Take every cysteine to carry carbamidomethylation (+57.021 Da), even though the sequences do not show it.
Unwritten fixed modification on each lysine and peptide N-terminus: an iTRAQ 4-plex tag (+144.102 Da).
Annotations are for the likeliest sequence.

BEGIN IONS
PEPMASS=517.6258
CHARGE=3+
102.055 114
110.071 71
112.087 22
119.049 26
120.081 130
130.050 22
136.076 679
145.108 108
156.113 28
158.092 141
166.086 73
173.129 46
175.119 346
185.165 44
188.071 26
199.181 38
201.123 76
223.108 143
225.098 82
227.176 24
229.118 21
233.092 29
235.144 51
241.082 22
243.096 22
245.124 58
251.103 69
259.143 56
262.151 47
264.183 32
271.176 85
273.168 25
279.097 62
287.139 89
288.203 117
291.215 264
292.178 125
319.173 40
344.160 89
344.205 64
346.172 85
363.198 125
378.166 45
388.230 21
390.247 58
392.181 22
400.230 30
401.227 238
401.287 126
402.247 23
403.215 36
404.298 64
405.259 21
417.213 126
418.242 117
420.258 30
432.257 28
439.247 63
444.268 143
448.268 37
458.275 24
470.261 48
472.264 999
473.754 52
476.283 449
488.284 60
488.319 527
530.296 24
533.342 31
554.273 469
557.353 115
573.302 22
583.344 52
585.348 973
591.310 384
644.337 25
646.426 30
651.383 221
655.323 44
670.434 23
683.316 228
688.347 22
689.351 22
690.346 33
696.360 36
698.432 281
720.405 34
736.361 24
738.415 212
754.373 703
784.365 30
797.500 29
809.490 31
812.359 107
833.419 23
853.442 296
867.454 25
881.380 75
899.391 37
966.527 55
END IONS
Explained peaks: y1+ at 175.119; y2+ at 262.151; y3+ at 363.198; y4+ at 476.283; y5+ at 591.310; y6+ at 754.373; y7+ at 853.442; y8+ at 966.527; b2+ at 273.168; b3+ at 344.205; b4+ at 401.227; b5+ at 472.264; b6+ at 585.348; b7+ at 698.432; b8+ at 797.500; y1-NH3+ at 158.092; y2-NH3+ at 245.124; y3-NH3+ at 346.172; y4-H2O+ at 458.275; y5-H2O+ at 573.302; y6-H2O+ at 736.361; a5+ at 444.268; a6+ at 557.353; a7+ at 670.434; int(LL-CO) at 199.181; int(DI-CO) at 201.123; int(LL) at 227.176; int(DI) at 229.118; int(YD-CO) at 251.103; int(YD) at 279.097; int(VYD) at 378.166; int(YDI) at 392.181; imm R-NH3 at 112.087; imm Y at 136.076; tag ion at 145.108
Best hit: GAAGALLVYDITSR
Certainty: 99%
Could also be: none in contention
Monoisotopic mass: 1549.8586 Da
Precursor error: -1.9 ppm
Share of listed intensity explained: 57%
Cleavages seen: 12 of 13
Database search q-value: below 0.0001

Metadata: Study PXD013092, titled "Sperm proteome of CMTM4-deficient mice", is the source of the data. organism=Mus musculus. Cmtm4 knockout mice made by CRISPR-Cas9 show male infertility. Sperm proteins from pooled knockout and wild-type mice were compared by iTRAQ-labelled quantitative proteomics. Sample details: material: sperm; itraq mix: Cmtm4 knockout and wild type. The protease here was trypsin. MS/MS acquired on Q Exactive.